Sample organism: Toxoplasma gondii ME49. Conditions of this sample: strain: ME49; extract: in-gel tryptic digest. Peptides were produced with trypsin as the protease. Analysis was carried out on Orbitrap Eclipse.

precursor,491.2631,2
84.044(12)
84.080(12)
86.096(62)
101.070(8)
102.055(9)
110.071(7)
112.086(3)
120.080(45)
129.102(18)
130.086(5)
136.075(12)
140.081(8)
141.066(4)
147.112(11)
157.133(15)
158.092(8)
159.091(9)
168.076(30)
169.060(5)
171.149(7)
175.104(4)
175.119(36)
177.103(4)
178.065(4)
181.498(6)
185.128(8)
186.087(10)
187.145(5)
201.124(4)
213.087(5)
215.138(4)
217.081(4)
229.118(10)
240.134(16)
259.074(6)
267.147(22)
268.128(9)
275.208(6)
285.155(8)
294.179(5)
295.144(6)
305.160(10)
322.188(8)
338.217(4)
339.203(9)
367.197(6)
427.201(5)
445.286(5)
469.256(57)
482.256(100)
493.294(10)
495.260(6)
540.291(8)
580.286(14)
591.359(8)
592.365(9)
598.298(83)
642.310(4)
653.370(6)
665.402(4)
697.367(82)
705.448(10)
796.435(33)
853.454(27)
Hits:
* QGVVEFFR: firm, 99%
Formula: C46H68N12O12; Calculated mass: 980.5080 Da; Backbone bonds with an ion: 7 of 7; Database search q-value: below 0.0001; Observed mass: 980.512 Da; Residues whose order the peaks leave open: none
Fragment assignments:
- 84.04: Imm-E-H2O
- 101.07: a1
- 102.06: Imm-E
- 112.09: Imm-R-NH3
- 120.08: Imm-F
- 158.09: a2
- 168.08: b2-H2O
- 169.06: b2-NH3
- 175.12: y1
- 186.09: b2
- 201.12: int VE-CO
- 229.12: int VE
- 267.15: b3-H2O
- 268.13: b3-NH3
- 285.16: b3
- 295.14: int FF
- 305.16: y2-NH3
- 322.19: y2
- 367.20: b4-NH3
- 469.26: y3
- 482.26: precursor-H2O++
- 495.26: b5-H2O
- 580.29: y4-H2O
- 598.30: y4
- 697.37: y5
- 796.44: y6
- 853.45: y7